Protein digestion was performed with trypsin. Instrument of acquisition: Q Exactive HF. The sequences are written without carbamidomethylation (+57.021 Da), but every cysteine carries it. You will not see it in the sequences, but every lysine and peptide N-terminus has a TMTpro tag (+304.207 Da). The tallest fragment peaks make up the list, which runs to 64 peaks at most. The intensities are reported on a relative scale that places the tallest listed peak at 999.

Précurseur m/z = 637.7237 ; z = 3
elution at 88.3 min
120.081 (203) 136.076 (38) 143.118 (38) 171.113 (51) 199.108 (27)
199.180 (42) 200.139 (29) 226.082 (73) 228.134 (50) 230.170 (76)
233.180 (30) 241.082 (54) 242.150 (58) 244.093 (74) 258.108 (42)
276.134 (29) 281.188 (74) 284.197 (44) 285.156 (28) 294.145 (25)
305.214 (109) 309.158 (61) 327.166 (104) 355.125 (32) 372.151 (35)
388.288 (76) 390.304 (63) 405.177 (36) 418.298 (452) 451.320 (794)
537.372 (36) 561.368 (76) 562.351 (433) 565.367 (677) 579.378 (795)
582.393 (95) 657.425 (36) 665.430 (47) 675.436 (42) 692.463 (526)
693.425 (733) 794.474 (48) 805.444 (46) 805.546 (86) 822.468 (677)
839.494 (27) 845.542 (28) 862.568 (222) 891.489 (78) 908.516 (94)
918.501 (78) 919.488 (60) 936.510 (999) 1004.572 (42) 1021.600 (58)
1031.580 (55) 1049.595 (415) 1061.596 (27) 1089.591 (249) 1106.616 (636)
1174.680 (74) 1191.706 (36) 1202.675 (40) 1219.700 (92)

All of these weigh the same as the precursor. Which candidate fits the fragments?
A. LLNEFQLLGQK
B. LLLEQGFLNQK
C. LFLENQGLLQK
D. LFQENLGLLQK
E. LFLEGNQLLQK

Chosen: D (LFQENLGLLQK). The number of matched b and y ions is 5 for A, 4 for B, 10 for C, 13 for D and 8 for E.

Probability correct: 0.99
Peaks accounted for: 120.081 imm F | 143.118 int(LG-CO) | 171.113 int(LG) | 200.139 int(NL-CO) | 226.082 int(EN-H2O) | 228.134 int(NL) | 242.150 int(LQ) | 244.093 int(EN) | 258.108 int(QE) | 276.134 int(FQ) | 284.197 int(LGL) | 285.156 int(NLG) | 305.214 tag ion | 372.151 int(QEN) | 390.304 a1 | 405.177 int(FQE) | 418.298 b1 | 451.320 y1 | 537.372 a2 | 561.368 y2-H2O | 562.351 y2-NH3 | 565.367 b2 | 579.378 y2 | 665.430 a3 | 675.436 y3-NH3 | 692.463 y3 | 693.425 b3 | 794.474 a4 | 805.444 b4-NH3 | 805.546 y4 | 822.468 b4 | 845.542 y5-NH3 | 862.568 y5 | 908.516 a5 | 918.501 b5-H2O | 919.488 b5-NH3 | 936.510 b5 | 1021.600 a6 | 1031.580 b6-H2O | 1049.595 b6 | 1089.591 b7-NH3 | 1106.616 b7 | 1191.706 a8 | 1202.675 b8-NH3 | 1219.700 b8